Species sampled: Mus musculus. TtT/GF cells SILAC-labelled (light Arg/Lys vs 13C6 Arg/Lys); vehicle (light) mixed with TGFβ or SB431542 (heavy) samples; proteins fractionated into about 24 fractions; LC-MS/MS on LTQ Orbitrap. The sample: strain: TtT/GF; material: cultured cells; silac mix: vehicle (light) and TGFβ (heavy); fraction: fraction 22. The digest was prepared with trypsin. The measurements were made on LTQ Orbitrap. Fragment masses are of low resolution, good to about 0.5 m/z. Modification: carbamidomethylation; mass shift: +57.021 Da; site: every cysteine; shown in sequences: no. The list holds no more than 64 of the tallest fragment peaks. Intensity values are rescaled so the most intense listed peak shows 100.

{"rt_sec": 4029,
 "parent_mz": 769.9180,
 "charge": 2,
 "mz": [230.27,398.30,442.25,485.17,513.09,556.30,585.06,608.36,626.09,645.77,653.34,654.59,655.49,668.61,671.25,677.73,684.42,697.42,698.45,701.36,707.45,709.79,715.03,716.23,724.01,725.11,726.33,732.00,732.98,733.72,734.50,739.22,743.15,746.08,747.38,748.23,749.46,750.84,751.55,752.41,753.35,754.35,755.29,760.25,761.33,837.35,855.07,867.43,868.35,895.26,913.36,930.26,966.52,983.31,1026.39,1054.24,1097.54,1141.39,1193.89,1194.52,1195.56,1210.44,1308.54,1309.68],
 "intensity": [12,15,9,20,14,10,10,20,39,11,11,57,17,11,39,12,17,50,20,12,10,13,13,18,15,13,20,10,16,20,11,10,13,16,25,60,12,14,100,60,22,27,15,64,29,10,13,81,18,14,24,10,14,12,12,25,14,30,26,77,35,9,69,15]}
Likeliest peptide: AIWAALQTQASSSAK(+6)
Match probability: 99%
Lower-ranked matches: none found
Calculated monoisotopic mass: 1537.8196 Da | Explained intensity: 23% | Bond coverage: 9 of 14 | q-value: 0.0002 | Taxon: Mus musculus | Neutral mass: 1537.821 Da
Peaks accounted for:
mz,ion
398.30,y4
485.17,y5
556.30,y6
684.42,y7
913.36,y9
1026.39,y10
1097.54,y11
677.73,y13++
442.25,b4
513.09,b5
626.09,b6
754.35,b7
983.31,b9
1054.24,b10
1141.39,b11
895.26,y9-H2O
608.36,b6-H2O
837.35,b8-H2O
1210.44,b12-H2O
755.29,b7 isotope